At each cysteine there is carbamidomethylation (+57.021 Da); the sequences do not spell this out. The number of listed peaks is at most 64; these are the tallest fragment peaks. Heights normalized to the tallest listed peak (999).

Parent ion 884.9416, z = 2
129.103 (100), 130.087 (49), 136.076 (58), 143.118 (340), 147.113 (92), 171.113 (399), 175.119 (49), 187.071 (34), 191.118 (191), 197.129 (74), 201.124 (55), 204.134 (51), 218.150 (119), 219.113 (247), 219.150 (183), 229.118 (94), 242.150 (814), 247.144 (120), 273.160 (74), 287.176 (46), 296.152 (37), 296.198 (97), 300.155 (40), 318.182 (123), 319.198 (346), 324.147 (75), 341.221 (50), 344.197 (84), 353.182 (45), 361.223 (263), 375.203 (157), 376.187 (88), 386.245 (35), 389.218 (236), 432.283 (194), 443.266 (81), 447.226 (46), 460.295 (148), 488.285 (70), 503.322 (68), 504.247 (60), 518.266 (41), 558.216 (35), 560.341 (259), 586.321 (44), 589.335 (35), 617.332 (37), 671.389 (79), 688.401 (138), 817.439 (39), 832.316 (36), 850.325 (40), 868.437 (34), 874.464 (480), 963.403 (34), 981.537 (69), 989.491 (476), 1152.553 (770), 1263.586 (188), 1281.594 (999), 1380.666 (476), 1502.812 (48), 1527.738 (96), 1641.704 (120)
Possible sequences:
- GIAFVEYDGEQGAITAK [0.99]
PTMs: none
Formula: C79H121N19O27
Share of listed intensity explained: 84%
Bonds covered: 15 of 16
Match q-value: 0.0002
Fragment assignments:
y1 147.11
y2 218.15
y3 319.20
y4 432.28
y5 503.32
y6 560.34
y7 688.40
y8 817.44
y9 874.46
y10 989.49
y11 1152.55
y12 1281.59
y13 1380.67
y14 1527.74
b2 171.11
b3 242.15
b4 389.22
b5 488.29
b6 617.33
y1-18 129.10
y1-17 130.09
y2-17 201.12
y12-18 1263.59
a2 143.12
a4 361.22
a5 460.30
a6 589.34
int(GE) 187.07
int(AF-28) 191.12
int(AF) 219.11
int(FV-28) 219.15
int(VE) 229.12
int(FV) 247.14
int(AFV) 318.18
int(FVE) 376.19
int(AFVE) 447.23
immonium Y 136.08

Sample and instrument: The origin of the sample is Verticillium dahliae JR2. The protease used was trypsin. Data acquired on Q Exactive HF. Processing: isotope clusters collapsed and converted to charge 1; other peaks left as measured.